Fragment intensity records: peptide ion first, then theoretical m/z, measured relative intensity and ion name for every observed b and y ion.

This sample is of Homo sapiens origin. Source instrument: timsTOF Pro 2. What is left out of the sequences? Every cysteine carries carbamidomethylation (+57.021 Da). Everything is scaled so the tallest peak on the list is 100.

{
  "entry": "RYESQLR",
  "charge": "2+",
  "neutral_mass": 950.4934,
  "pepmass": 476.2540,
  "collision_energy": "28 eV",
  "ions": {"288.203": [84, "y2"], "416.262": [80, "y3"], "503.294": [32, "y4"], "632.336": [55, "y5"], "664.305": [86, "b5"], "777.389": [47, "b6"], "795.400": [100, "y6"]}
}

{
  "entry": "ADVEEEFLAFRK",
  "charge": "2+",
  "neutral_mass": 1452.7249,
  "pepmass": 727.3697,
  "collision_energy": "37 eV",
  "ions": {"450.282": [57, "y3"], "521.319": [100, "y4"], "544.225": [83, "b5"], "634.404": [85, "y5"], "781.472": [35, "y6"], "820.336": [86, "b7"], "910.515": [35, "y7"], "1039.557": [24, "y8"]}
}

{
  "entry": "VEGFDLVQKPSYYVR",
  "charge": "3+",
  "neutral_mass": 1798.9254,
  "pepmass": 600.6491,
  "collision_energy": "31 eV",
  "ions": {"433.208": [64, "b4"], "437.251": [67, "y3"], "548.235": [89, "b5"], "570.314": [73, "y9^2"], "600.314": [36, "y4"], "626.856": [80, "y10^2"], "661.319": [63, "b6"], "684.370": [71, "y11^2"], "687.346": [49, "y5"], "784.399": [63, "y6"], "786.414": [100, "y13^2"], "850.936": [75, "y14^2"], "912.494": [84, "y7"], "1040.552": [50, "y8"], "1139.621": [61, "y9"]}
}

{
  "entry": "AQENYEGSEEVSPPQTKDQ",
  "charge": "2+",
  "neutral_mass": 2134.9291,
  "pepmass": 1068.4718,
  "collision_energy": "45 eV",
  "ions": {"491.246": [63, "y4"], "619.305": [36, "y5"], "735.294": [45, "b6"], "813.410": [90, "y7"], "900.442": [52, "y8"], "1008.391": [100, "b9"], "1128.553": [59, "y10"], "1137.433": [32, "b10"], "1236.501": [64, "b11"], "1323.534": [36, "b12"]}
}

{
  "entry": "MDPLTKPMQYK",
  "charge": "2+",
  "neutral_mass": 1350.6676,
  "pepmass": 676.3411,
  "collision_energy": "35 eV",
  "ions": {"438.235": [100, "y3"], "666.328": [88, "y5"], "686.354": [82, "b6"], "794.423": [77, "y6"], "895.471": [69, "y7"], "1008.555": [55, "y8"], "1105.607": [60, "y9"]}
}

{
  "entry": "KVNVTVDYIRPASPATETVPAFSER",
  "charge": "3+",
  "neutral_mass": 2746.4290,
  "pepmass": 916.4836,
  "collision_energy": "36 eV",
  "ions": {"441.282": [99, "b4"], "756.425": [78, "b7"], "805.420": [57, "y7"], "906.468": [7, "y8"], "921.491": [60, "b17^2"], "1021.549": [100, "b19^2"], "1103.561": [95, "y20^2"], "1154.084": [67, "y21^2"], "1203.619": [53, "y22^2"]}
}

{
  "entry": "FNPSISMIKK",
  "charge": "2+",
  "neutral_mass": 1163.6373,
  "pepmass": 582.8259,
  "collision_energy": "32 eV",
  "ions": {"262.119": [69, "b2"], "388.292": [100, "y3"], "519.332": [71, "y4"], "719.448": [70, "y6"], "806.480": [35, "y7"], "903.533": [46, "y8"]}
}

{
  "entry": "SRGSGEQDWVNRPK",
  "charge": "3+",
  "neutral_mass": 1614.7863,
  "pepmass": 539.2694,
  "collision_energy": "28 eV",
  "ions": {"400.232": [100, "y6^2"], "514.310": [67, "y4"], "574.258": [91, "b6"], "613.378": [84, "y5"], "799.457": [47, "y6"], "817.344": [57, "b8"], "914.484": [30, "y7"], "1003.423": [32, "b9"]}
}

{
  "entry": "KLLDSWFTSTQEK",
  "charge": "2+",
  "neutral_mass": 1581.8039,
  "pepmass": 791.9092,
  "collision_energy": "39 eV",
  "ions": {"355.270": [100, "b3"], "470.297": [42, "b4"], "592.294": [49, "y5"], "693.341": [57, "y6"], "743.409": [59, "b6"], "840.410": [98, "y7"], "890.477": [86, "b7"], "1026.489": [34, "y8"], "1113.521": [64, "y9"], "1179.604": [52, "b10"], "1228.548": [49, "y10"], "1341.632": [34, "y11"], "1454.716": [5, "y12"]}
}

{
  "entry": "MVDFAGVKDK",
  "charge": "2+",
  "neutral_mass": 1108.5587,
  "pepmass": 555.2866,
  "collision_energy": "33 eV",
  "ions": {"231.116": [38, "b2"], "262.140": [37, "y2"], "346.143": [19, "b3"], "390.235": [23, "y3"], "489.303": [14, "y4"], "493.212": [23, "b4"], "546.325": [18, "y5"], "617.362": [33, "y6"], "621.270": [16, "b6"], "720.339": [13, "b7"], "764.430": [27, "y7"], "879.457": [100, "y8"], "963.460": [22, "b9"], "978.525": [43, "y9"]}
}

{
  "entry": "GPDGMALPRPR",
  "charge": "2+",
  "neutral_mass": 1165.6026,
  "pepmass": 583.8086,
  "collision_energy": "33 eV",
  "ions": {"270.108": [81, "b3"], "428.273": [8, "y3"], "525.326": [81, "y4"], "638.410": [100, "y5"], "709.447": [91, "y6"], "840.487": [58, "y7"]}
}

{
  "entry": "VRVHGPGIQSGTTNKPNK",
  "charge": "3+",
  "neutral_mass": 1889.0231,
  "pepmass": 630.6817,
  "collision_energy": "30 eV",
  "ions": {"352.204": [94, "b7^2"], "358.208": [62, "y3"], "472.775": [99, "b9^2"], "492.304": [49, "b4"], "516.291": [100, "b10^2"], "595.325": [62, "b12^2"], "600.346": [51, "y5"], "702.871": [88, "b14^2"], "816.484": [45, "b8"], "859.463": [39, "y8"], "944.542": [35, "b9"], "946.495": [60, "y9"], "1074.554": [57, "y10"], "1244.659": [10, "y12"]}
}

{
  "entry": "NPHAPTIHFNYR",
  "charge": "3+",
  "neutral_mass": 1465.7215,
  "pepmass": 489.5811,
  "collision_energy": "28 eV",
  "ions": {"368.680": [50, "y5^2"], "452.225": [63, "y3"], "524.272": [54, "y8^2"], "559.791": [35, "y9^2"], "599.294": [100, "y4"], "618.299": [37, "b6"], "628.320": [39, "y10^2"], "676.847": [3, "y11^2"], "731.383": [34, "b7"], "736.353": [61, "y5"], "849.437": [17, "y6"], "950.484": [27, "y7"], "1047.537": [31, "y8"], "1118.574": [24, "y9"]}
}